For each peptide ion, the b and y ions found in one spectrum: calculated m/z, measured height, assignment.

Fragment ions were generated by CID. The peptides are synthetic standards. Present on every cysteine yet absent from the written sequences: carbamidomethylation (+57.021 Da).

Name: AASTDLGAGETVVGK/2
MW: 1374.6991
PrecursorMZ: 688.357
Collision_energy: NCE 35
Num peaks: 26
204.134 8 y2
230.114 1 b3
303.203 19 y3
402.271 9 y4
446.188 10 b5
465.766 1 y10^2
503.319 15 y5
523.280 9 y11^2
559.272 22 b6
573.804 3 y12^2
616.294 12 b7
617.320 25 y13^2
632.361 10 y6
652.838 5 y14^2
744.352 3 b9
760.420 26 y8
817.441 100 y9
873.395 7 b10
930.525 31 y10
974.443 5 b11
1045.552 16 y11
1073.511 11 b12
1146.600 5 y12
1172.579 27 b13
1229.601 3 b14
1233.632 4 y13

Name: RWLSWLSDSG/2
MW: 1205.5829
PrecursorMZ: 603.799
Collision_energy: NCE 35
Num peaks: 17
278.098 6 y3
343.188 4 b2
365.130 19 y4
421.737 8 b6^2
456.272 28 b3
465.253 6 b7^2
478.214 29 y5
522.767 11 b8^2
543.304 30 b4
566.283 100 b9^2
664.294 11 y6
729.383 44 b5
751.326 16 y7
842.467 86 b6
864.410 3 y8
929.499 29 b7
1044.526 26 b8

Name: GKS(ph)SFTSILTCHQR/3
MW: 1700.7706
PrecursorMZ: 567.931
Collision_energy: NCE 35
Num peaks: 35
175.119 6 y1
186.124 12 b2
220.581 3 b4^2
294.115 2 b5^2
300.637 4 y4^2
303.178 13 y2
344.639 3 b6^2
351.161 12 y5^2
353.122 6 b3
388.155 2 b7^2
407.703 20 y6^2
440.154 21 b4
444.697 5 b8^2
464.245 10 y7^2
501.239 9 b9^2
507.761 11 y8^2
551.763 52 b10^2
558.285 54 y9^2
587.223 9 b5
600.267 22 y4
631.778 16 b11^2
675.335 38 y11^2
688.270 4 b6
700.307 5 b12^2
701.315 100 y5
758.834 21 y12^2
764.337 17 b13^2
775.302 4 b7
814.399 24 y6
822.882 2 y13^2
888.386 6 b8
927.483 4 y7
1001.470 2 b9
1014.515 2 y8
1115.563 1 y9

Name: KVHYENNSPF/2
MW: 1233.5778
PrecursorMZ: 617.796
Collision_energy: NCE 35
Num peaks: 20
228.171 2 b2
263.139 58 y2
329.171 2 b5^2
350.171 9 y3
365.230 15 b3
443.214 2 b7^2
464.214 4 y4
486.730 9 b8^2
504.215 4 y8^2
528.293 24 b4
535.257 27 b9^2
553.749 4 y9^2
578.257 4 y5
657.336 9 b5
707.299 5 y6
771.378 4 b6
870.363 13 y7
885.421 12 b7
972.453 100 b8
1007.422 9 y8

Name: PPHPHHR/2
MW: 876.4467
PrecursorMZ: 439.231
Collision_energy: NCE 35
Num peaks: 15
175.119 10 y1
195.113 4 b2
273.648 13 y4^2
312.178 8 y2
332.172 4 b3
342.178 100 y5^2
352.175 1 b6^2
390.704 22 y6^2
429.224 4 b4
449.237 17 y3
546.290 34 y4
566.283 2 b5
683.348 11 y5
703.342 9 b6
780.401 2 y6

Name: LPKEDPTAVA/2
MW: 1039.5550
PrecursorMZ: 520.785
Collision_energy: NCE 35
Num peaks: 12
189.123 7 y2
339.239 2 b3
426.727 27 b8^2
458.261 14 y5
464.243 12 y9^2
468.282 2 b4
476.261 100 b9^2
583.309 12 b5
781.409 5 b7
830.425 2 y8
852.446 35 b8
927.478 2 y9

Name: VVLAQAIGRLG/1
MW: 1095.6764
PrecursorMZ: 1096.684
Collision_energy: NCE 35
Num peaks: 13
383.265 4 b4
402.246 2 y4
511.324 4 b5
515.330 6 y5
582.361 23 b6
586.367 4 y6
695.445 11 b7
714.426 4 y7
752.466 4 b8
785.463 8 y8
898.547 7 y9
908.568 100 b9
1021.652 32 b10

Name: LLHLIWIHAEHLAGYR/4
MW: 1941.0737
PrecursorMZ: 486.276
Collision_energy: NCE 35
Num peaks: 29
227.175 10 b2
290.166 5 y5^2
351.846 12 y9^3
358.696 3 y6^2
364.234 9 b3
388.745 3 b6^2
395.204 16 y3
423.217 3 y7^2
445.287 2 b7^2
451.567 7 y11^3
455.259 9 b11^3
458.735 34 y8^2
466.241 24 y4
477.318 47 b4
492.954 3 b12^3
513.816 3 b8^2
516.633 9 b13^3
527.265 26 y9^2
572.642 100 y14^3
579.325 3 y5
583.807 7 y10^2
590.402 3 b5
610.337 5 y15^3
613.856 3 b10^2
676.847 7 y11^2
682.385 31 b11^2
733.389 7 y12^2
776.482 3 b6
789.931 3 y13^2